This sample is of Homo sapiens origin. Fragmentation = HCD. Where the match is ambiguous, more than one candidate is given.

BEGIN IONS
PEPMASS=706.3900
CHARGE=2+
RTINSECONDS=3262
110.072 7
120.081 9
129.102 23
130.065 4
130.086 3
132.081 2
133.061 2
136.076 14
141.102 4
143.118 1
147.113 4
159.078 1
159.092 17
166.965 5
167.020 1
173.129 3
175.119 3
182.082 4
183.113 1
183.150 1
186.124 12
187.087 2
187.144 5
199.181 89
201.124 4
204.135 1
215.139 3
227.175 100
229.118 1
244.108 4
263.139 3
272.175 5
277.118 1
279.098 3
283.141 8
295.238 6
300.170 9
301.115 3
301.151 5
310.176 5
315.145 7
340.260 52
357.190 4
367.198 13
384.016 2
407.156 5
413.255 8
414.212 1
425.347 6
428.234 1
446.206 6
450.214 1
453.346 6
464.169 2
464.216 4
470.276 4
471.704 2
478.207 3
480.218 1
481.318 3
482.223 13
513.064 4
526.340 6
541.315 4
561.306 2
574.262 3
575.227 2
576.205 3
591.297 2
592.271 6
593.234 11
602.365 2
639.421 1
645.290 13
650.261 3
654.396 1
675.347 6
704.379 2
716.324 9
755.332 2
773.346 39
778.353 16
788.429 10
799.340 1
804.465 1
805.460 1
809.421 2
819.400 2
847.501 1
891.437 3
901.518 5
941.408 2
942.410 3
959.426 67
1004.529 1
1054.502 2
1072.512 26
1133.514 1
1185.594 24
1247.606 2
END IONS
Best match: LIIIWGAYDGKY (probable, 90%)
Monoisotopic mass: 1410.7547 Da
Error: +7.6 ppm
Explained intensity: 72%
Bond coverage: 10 of 11
Taxon: Homo sapiens
Order not fixed by the main ion series: none
Peak labels: imm Y 136.076; imm W 159.092; y1 182.082; internal GK 186.124; a2 199.181; b2 227.175; internal WG 244.108; internal IW-CO 272.175; internal YD 279.098; internal IW 300.170; internal DGK 301.151; y2 310.176; internal WGA 315.145; b3 340.260; internal IWG 357.190; y3 367.198; internal GAYD 407.156; internal IIW 413.255; a4 425.347; b4 453.346; y4-H2O 464.216; internal IIWG 470.276; y8-NH3^2 471.704; internal WGAY 478.207; y8^2 480.218; y4 482.223; internal IIIW 526.340; b5 639.421; y5 645.290; y6 716.324; y7-H2O 755.332; y7 773.346; y8-H2O 941.408; y8 959.426; y9-H2O 1054.502; y9 1072.512; y10 1185.594